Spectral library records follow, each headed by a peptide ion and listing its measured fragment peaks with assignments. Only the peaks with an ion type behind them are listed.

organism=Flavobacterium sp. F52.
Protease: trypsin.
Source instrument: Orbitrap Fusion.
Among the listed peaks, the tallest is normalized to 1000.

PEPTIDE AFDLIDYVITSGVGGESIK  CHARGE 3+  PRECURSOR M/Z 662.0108
334.1387 (315) [b3] 392.1774 (151) [internal IDY]
417.2193 (133) [y9++] 447.2217 (243) [b4]
590.3106 (932) [y6] 675.3336 (196) [b6]
689.3798 (272) [y7] 746.4014 (710) [y8]
815.4214 (108) [y9-H2O] 833.4341 (978) [y9]
838.3987 (283) [b7] 883.4553 (92) [y17++]
919.4431 (117) [b8-H2O] 934.4759 (1000) [y10]
937.4641 (141) [b8] 1047.5706 (238) [y11]
1146.6278 (123) [y12]
Assignment confidence: 99%

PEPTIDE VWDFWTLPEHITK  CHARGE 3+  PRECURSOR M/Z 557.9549
258.1636 (67) [a2] 364.1614 (158) [internal PEH]
401.1802 (142) [b3] 449.1806 (122) [internal WDF]
477.2437 (268) [internal LPEH] 498.3000 (99) [y4]
548.2455 (24) [b4] 550.2294 (132) [internal DFWT]
554.3004 (30) [y9-NH3++] 578.2936 (52) [internal PEHIT]
627.3509 (95) [y5] 635.2582 (63) [internal WDFW]
636.3434 (49) [y10++] 693.8555 (68) [y11++]
706.3339 (60) [a5] 724.3963 (1000) [y6]
734.3242 (37) [b5] 786.8886 (114) [y12++]
817.3672 (45) [b6-H2O] 835.3740 (46) [b6]
837.4783 (179) [y7] 938.5250 (266) [y8]
Assignment confidence: 99%

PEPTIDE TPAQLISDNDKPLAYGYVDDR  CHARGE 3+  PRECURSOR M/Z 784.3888
270.1460 (172) [b3] 290.1459 (269) [y2]
483.2942 (197) [a5] 504.2349 (152) [y4]
511.2854 (720) [b5] 583.7921 (327) [b11-NH3++]
584.7828 (850) [y10++] 585.2859 (850) [y10++ M+1]
592.2993 (254) [b11++] 624.3690 (989) [b6]
640.8236 (212) [b12++] 667.3052 (155) [y5]
697.3602 (166) [b13++] 724.3203 (428) [y6]
732.8896 (201) [b14++] 733.3877 (338) [b14++ M+1]
750.7039 (919) [y20+++] 778.3804 (177) [precursor-H2O+++]
778.7137 (535) [precursor-NH3+++] 826.4299 (148) [b8]
864.3925 (579) [y15++] 864.9008 (786) [y15++ M+1]
887.3955 (356) [y7] 920.9390 (1000) [y16++]
958.4218 (311) [y8] 977.4771 (446) [y17++]
1033.0089 (311) [y18-NH3++] 1041.5112 (296) [y18++]
1077.0302 (360) [y19++] 1168.5524 (197) [y10]
1169.5642 (232) [y10 M+1]
Assignment confidence: 99%

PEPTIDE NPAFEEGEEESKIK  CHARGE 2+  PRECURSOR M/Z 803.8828
195.0772 (64) [b2-NH3] 260.1964 (73) [y2]
265.1324 (89) [b3-H2O] 283.1416 (322) [b3]
412.1913 (70) [b4-H2O] 430.2053 (190) [b4]
445.1522 (52) [internal EEGE] 458.2592 (52) [internal ESKI]
475.3193 (95) [y4] 559.2498 (315) [b5]
589.2792 (168) [y10++] 688.2917 (220) [b6]
698.3344 (318) [y12++] 716.3893 (72) [y6-NH3]
730.8279 (100) [b13++] 733.3945 (84) [y6]
737.8505 (55) [y13-H2O++] 746.8571 (886) [y13++]
794.8736 (222) [precursor-H2O++] 795.3691 (583) [precursor-NH3++]
795.8677 (1000) [precursor-NH3++ M+1] 1048.5144 (259) [y9]
1177.5697 (136) [y10] 1324.6185 (70) [y11]
Assignment confidence: 99%